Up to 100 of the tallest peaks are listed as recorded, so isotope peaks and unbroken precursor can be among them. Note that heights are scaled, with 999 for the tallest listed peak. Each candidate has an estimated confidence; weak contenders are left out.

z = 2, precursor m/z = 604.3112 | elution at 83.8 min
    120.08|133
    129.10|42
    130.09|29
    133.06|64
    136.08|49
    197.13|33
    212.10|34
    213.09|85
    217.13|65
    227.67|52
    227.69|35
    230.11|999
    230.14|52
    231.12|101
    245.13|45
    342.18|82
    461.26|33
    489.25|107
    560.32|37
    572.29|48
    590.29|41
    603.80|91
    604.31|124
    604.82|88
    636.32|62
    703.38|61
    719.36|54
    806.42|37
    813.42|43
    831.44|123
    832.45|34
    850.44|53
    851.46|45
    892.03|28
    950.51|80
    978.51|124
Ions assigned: 133.06 = y1 +N | 230.11 = y2 +P | 719.36 = y6 | 245.13 = b2 +FP | 342.18 = b3 +P | 489.25 = b4 +F | 636.32 = b5 +F | 850.44 = b7 +TL | 978.51 = b8 +Q | 212.10 = y2-H2O | 213.09 = y2-NH3 | 217.13 = a2 | 461.26 = a4 | 950.51 = a8 | 604.31 = precursor^2+ | 590.29 = internal-PPFFT | 703.38 = internal-PPFFTL | 120.08 = imm(F) | 231.12 = y2 13C | 604.82 = precursor^2+ 13C
Putative peptide: FPPFFTLQPN
ID confidence: 0.99
Alternatives: nothing close
Modifications: none; Monoisotopic mass: 1206.6073 Da; Precursor error: +0.4 ppm; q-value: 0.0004; Neutral mass: 1206.608 Da; Termini: one end was not made by the enzyme; Stretches of unproven order: F1-P2, T6-L7

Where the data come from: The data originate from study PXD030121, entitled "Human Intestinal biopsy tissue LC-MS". Sample organism: Homo sapiens. Proteomic analysis of colon biopsy tissue from ulcerative colitis patients, comparing responders and non-responders to infliximab, and severe versus mild disease without infliximab history. The aim is to identify candidate drug targets and predictors of non-response to infliximab. Experimental condition: material: colon biopsy tissue; clinical group: severe ulcerative colitis; treatment: none (no infliximab history). Protease: trypsin. Fragmentation was carried out by HCD, with Orbitrap Exploris 480 as the instrument.